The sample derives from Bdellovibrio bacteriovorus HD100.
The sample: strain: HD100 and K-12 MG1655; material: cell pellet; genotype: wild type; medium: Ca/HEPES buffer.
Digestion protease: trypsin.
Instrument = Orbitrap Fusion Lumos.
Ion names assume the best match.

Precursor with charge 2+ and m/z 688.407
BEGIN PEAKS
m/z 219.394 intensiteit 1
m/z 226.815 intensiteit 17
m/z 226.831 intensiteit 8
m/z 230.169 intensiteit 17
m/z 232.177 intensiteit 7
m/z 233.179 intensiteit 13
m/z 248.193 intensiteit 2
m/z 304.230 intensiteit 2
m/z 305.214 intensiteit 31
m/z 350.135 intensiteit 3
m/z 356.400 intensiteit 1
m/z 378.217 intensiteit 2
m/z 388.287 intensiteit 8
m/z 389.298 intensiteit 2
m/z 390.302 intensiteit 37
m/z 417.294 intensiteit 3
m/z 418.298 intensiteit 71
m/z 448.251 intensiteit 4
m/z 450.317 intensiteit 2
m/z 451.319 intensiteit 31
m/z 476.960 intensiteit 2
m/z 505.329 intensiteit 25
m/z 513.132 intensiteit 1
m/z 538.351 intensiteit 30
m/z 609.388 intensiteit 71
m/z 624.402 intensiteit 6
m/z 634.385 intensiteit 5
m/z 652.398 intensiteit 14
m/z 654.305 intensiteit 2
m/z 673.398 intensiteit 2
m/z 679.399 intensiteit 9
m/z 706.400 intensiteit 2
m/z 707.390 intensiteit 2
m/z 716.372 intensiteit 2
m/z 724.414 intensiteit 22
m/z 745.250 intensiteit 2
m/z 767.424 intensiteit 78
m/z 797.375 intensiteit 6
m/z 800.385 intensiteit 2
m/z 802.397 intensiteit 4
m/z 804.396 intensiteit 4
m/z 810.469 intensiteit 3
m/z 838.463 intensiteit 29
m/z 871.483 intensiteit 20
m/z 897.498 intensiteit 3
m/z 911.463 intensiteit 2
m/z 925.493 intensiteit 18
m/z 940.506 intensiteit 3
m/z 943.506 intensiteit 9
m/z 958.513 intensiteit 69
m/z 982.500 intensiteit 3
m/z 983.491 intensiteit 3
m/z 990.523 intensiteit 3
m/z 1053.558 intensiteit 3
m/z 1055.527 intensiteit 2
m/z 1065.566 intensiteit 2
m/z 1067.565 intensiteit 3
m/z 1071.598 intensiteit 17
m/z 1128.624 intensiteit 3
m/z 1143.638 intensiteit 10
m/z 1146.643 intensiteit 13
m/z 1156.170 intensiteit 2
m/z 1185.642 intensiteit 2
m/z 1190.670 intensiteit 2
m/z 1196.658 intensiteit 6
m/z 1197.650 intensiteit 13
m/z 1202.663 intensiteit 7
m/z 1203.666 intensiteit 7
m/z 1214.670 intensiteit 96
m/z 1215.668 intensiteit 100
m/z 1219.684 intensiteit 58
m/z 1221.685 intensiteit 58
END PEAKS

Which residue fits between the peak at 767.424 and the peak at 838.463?
It works out to 71.039, which fits alanine (A) (residue mass 71.037).

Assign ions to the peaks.
  451.319 y1 +K(tmtpro)
  538.351 y2 +S
  609.388 y3 +A
  724.414 y4 +D
  871.483 y5 +F
  958.513 y6 +S
  418.298 b1 +(tmtpro)-I
  505.329 b2 +S
  652.398 b3 +F
  767.424 b4 +D
  838.463 b5 +A
  925.493 b6 +S
  706.400 y4-H2O
  707.390 y4-NH3
  940.506 y6-H2O
  634.385 b3-H2O
  390.302 a1
  624.402 a3
  810.469 a5
  897.498 a6
  679.399 parent-H2O++
  350.135 int(SFD)
  305.214 intact tag

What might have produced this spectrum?
(tmtpro)-ISFDASK(tmtpro)
Estimated confidence: secure
Also possible: none